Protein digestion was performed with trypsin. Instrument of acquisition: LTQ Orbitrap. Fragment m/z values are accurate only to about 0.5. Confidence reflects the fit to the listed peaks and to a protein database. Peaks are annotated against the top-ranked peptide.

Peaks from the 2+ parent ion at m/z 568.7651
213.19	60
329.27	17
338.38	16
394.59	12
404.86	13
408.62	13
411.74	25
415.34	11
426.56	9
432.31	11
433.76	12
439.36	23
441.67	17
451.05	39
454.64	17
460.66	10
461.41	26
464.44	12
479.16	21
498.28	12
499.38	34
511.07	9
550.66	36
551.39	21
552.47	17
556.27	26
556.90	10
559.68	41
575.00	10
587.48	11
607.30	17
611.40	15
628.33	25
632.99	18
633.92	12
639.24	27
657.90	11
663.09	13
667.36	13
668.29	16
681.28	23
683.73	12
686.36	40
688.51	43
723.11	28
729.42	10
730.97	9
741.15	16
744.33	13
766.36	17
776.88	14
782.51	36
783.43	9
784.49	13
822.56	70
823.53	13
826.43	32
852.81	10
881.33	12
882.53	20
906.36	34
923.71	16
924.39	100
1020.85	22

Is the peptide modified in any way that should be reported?
Yes, the peptide has phosphorylation on S8.

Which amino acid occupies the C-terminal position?
P, proline.

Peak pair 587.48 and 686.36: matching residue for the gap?
The gap amounts to 98.88; the matching residue is valine (V) at residue mass 99.07.

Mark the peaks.
b(9)	924.39
y(2)	213.19
prec-H2O++	559.68
b(7)	686.36
y(4)	451.05
b(9)-H2O	906.36
b(9)-H3PO4	826.43
b(7)-H2O	668.29
b(6)	587.48

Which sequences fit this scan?
SLADSIVS(+79.97)APP [high, 95%]

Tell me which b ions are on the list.
b6, b7 and b9.

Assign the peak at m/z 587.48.
The ion b(6) accounts for m/z 587.48: the first 6 residues (SLADSI), charge 1+.

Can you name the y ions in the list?
y2 and y4.

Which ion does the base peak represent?
m/z 924.39: b(9), the first 9 residues (SLADSIVSA), charge 1+.